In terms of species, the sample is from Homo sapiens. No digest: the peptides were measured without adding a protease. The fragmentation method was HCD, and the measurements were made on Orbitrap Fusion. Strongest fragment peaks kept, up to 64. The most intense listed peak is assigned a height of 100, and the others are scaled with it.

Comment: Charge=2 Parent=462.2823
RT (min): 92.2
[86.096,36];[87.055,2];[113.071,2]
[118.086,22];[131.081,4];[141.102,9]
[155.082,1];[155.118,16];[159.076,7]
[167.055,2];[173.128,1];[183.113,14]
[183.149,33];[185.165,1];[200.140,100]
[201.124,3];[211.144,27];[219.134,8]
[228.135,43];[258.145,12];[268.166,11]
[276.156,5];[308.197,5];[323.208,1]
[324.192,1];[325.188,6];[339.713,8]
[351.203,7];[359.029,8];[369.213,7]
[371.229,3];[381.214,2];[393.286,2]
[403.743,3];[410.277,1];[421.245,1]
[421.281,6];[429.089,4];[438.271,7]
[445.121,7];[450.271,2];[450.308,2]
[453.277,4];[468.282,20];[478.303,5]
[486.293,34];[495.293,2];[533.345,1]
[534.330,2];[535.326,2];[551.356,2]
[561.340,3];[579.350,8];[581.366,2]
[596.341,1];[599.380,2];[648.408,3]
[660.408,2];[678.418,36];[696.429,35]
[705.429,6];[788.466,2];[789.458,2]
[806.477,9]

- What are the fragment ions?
  imm(L/I) = 86.096, a1 = 87.055, y1 = 118.086, internal-GT-CO = 131.081, internal-GT = 159.076, internal-IP-CO = 183.149, a2 = 200.140, y2-H2O = 201.124, internal-IP = 211.144, y2 = 219.134, b2 = 228.135, y3-H2O = 258.145, internal-PLG = 268.166, y3 = 276.156, internal-PLP = 308.197, b3 = 325.188, internal-PLGT = 369.213, y4-H2O = 371.229, a4 = 410.277, b4-NH3 = 421.245, internal-IPLP = 421.281, b4 = 438.271, precursor-H2O++ = 453.277, y5-H2O = 468.282, internal-PLPLG = 478.303, y5 = 486.293, b5 = 535.326, internal-PLPLGT = 579.350, y6-H2O = 581.366, y6 = 599.380, b6 = 648.408, y7-H2O = 678.418, y7 = 696.429, b7 = 705.429, b8-H2O = 788.466, b8-NH3 = 789.458, b8 = 806.477

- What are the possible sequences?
  NIPLPLGTV
Estimated confidence: 0.99

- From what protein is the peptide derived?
  Sodium/potassium-transporting ATPase subunit alpha-1 (ATP1A1, P05023), residues 797 to 805; number of other genes with the same peptide: 1.

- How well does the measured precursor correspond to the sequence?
  m/z calculated: 462.2817. Resulting error: +1.4 ppm.

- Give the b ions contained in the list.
  b2, b3, b4, b5, b6, b7 and b8.